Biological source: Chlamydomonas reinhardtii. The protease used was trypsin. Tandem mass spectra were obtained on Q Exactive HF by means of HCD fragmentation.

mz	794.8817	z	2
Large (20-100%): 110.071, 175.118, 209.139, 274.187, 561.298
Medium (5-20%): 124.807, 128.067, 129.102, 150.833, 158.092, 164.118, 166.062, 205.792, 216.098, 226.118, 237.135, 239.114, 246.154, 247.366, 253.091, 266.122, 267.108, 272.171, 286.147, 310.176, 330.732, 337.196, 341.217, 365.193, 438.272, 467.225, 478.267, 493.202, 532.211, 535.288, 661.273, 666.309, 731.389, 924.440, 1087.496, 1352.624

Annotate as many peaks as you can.
m/z 175.118: y1
m/z 274.187: y2
m/z 561.298: y5
m/z 924.440: y8
m/z 1087.496: y9
m/z 1352.624: y12
m/z 237.135: b2
m/z 365.193: b4
m/z 158.092: y1-NH3
m/z 209.139: a2
m/z 337.196: a4
m/z 266.122: int. GAH
m/z 110.071: imm(H)

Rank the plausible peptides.
- HVGAHYFTDSAEVR (high, 99%)

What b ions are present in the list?
b2 and b4.

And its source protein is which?
Uncharacterized protein (CHLRE_15g637050v5, A8JEB9), residues 51 to 64.

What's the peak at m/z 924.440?
At m/z 924.440: y8, corresponding to the last 8 residues (FTDSAEVR), charge 1+.